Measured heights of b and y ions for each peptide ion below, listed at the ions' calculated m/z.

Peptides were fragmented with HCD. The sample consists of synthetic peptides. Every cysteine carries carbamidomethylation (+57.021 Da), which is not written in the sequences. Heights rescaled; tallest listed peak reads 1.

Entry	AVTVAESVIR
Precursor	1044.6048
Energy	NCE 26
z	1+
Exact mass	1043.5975
M/Z;Intensity;label
474.30;1.000;y4
175.12;0.640;y1
571.31;0.160;b6
658.34;0.160;b7
757.41;0.130;b8
288.20;0.120;y2
442.27;0.110;b5
870.49;0.090;b9
371.23;0.070;b4
387.27;0.070;y3
674.38;0.060;y6
272.16;0.050;b3
$$$$

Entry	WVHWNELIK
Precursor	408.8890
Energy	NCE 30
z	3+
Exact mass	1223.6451
M/Z;Intensity;label
147.11;1.000;y1
470.26;0.750;y7^2
802.45;0.610;y6
260.20;0.490;y2
616.37;0.310;y5
423.21;0.270;b3
373.28;0.200;y3
519.79;0.200;y8^2
502.32;0.170;y4
852.38;0.130;b6
539.78;0.060;b8^2
723.34;0.060;b5
426.69;0.030;b6^2
609.29;0.020;b4
$$$$

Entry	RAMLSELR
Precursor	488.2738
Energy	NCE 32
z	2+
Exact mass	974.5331
M/Z;Intensity;label
288.20;1.000;y2
688.34;0.950;b6
175.12;0.350;y1
819.44;0.240;y7
801.43;0.150;b7
748.40;0.110;y6
559.30;0.080;b5
472.27;0.070;b4
617.36;0.070;y5
504.28;0.050;y4
359.19;0.020;b3
228.15;0.010;b2
417.25;0.010;y3
$$$$

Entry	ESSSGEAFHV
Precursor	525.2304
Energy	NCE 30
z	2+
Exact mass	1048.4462
M/Z;Intensity;label
659.31;1.000;y6
255.15;0.740;y2
833.38;0.600;y8
473.25;0.570;y4
746.35;0.540;y7
217.08;0.290;b2
602.29;0.290;y5
402.21;0.240;y3
373.68;0.100;y7^2
118.09;0.090;y1
920.41;0.080;y9
417.19;0.060;y8^2
$$$$

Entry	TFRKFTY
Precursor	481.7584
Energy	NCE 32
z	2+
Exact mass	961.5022
M/Z;Intensity;label
533.32;1.000;b4
182.08;0.790;y1
283.13;0.730;y2
391.22;0.540;b6^2
680.39;0.500;b5
340.70;0.380;b5^2
405.22;0.270;b3
249.12;0.200;b2
781.44;0.110;b6
$$$$

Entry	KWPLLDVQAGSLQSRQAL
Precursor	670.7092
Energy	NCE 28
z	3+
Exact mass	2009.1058
M/Z;Intensity;label
702.39;1.000;y6
753.43;1.000;b6
959.53;0.917;y9
574.33;0.765;y5
1030.56;0.541;y10
852.50;0.529;b7
132.10;0.482;y1
904.49;0.412;b16^2
940.01;0.400;b17^2
840.47;0.353;b15^2
980.56;0.353;b8
902.51;0.318;y8
815.47;0.294;y7
315.18;0.271;b2
526.30;0.259;b9^2
426.75;0.224;b7^2
487.30;0.224;y4
203.14;0.212;y2
377.22;0.212;b6^2
1195.65;0.188;b11
941.51;0.177;y17^2
848.47;0.141;y16^2
490.78;0.129;b8^2
554.81;0.118;b10^2
525.32;0.106;b4
408.24;0.082;y7^2
480.27;0.071;y9^2
$$$$